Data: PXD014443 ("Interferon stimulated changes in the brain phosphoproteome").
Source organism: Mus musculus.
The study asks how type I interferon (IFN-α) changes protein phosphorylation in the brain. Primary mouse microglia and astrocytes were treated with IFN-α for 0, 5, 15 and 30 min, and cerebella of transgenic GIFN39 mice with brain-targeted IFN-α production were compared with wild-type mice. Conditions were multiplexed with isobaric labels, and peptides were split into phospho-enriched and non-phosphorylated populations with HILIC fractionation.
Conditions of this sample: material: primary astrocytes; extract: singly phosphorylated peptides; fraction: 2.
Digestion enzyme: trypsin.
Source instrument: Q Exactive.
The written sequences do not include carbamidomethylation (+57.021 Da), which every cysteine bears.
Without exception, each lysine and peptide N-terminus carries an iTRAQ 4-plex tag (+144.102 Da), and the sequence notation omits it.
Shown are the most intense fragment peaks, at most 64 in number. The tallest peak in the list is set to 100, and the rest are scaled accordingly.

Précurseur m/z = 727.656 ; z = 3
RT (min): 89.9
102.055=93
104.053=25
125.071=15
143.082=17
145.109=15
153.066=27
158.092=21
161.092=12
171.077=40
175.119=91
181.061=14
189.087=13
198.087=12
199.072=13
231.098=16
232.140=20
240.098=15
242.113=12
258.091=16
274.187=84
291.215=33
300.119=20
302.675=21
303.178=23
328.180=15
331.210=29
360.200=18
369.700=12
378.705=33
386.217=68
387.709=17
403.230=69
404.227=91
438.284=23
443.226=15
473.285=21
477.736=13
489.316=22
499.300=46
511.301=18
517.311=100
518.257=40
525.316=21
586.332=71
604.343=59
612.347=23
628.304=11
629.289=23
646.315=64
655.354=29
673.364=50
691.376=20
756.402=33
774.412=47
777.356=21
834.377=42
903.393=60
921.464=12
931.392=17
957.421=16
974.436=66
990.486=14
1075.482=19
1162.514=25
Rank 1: SATLSSTESTAS(+79.97)GMQDEVR [99%]
PTMs: phosphorylation on S12
Elemental formula: C80[13C]3H142N24[15N]O39PS
Theoretical neutral mass: 2179.9426 Da
Intensity explained: 72%
Backbone bonds with an ion: 14 of 18
Protein: A-kinase anchor protein 12 (Akap12, Q9WTQ5)
Location: 626-644
Taxon: Mus musculus
Neutral mass: 2179.946 Da
Assignments: imm(E) (102.055) | imm(M) (104.053) | cleaved tag (145.109) | y1-NH3 (158.092) | internal-ST-CO (161.092) | internal-ST-H2O (171.077) | y1 (175.119) | internal-ST (189.087) | internal-TE (231.098) | b1 (232.140) | y2 (274.187) | b2 (303.178) | b3-H2O (386.217) | y3 (403.230) | b3 (404.227) | a4 (489.316) | b4-H2O (499.300) | b4 (517.311) | y4 (518.257) | b5-H2O (586.332) | b5 (604.343) | y5-H2O (628.304) | y5-NH3 (629.289) | y5 (646.315) | b6-H2O (673.364) | b6 (691.376) | b7-H2O (774.412) | y6 (777.356) | y7 (834.377) | y8-H3PO4 (903.393) | b8 (921.464) | y9-H3PO4 (974.436) | b9-H2O (990.486) | y10-H3PO4 (1075.482) | y11-H3PO4 (1162.514)